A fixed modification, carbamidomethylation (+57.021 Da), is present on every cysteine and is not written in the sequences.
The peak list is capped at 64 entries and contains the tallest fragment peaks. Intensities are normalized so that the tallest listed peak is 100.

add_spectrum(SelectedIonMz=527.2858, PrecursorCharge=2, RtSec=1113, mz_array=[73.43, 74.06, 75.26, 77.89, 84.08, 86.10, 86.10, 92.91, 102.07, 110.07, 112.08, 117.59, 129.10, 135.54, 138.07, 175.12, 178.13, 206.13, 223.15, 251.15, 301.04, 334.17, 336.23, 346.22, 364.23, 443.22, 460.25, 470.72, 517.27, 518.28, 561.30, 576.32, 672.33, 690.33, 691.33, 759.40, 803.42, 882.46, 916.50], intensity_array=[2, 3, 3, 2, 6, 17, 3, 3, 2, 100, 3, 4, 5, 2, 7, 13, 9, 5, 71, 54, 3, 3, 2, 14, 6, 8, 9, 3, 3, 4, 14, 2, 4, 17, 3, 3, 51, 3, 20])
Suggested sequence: HLIETPTSR
Conf.: confident, 99%
Modified residues: none; Theoretical neutral mass: 1052.5615 Da; Intensity explained: 83%; Bond coverage: 6 of 8; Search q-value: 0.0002; From protein: Putative RNA-metabolising metallo-beta-lactamase (NITMOv2_0242, A0A0K2G6T0); Residues: 17-25; Taxon: Nitrospira moscoviensis; Measured neutral mass: 1052.557 Da; Residues whose order the peaks leave open: P6-S8
Peak assignments: {"immonium T": 74.06, "immonium L/I": 86.10, "immonium H": 110.07, "y1": 175.12, "a2": 223.15, "b2": 251.15, "b3-H2O": 346.22, "b3": 364.23, "y4-NH3": 443.22, "y4": 460.25, "prec-H2O++": 518.28, "y5": 561.30, "y6-H2O": 672.33, "y6": 690.33, "y7": 803.42, "y8": 916.50}

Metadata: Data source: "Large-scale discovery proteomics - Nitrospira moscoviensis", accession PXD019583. The sample was obtained from Nitrospira moscoviensis. Recorded for this sample: run type: fraction series; strain: M-1; genome: NZ_CP011801.1; material: cells; medium: NOB mineral salts medium with nitrite; setting: membrane bioreactor, steady state; extract: soluble protein fraction, high pH reversed-phase fractionated; fraction: high pH fraction 3. Digestion: trypsin. Source instrument: Q Exactive.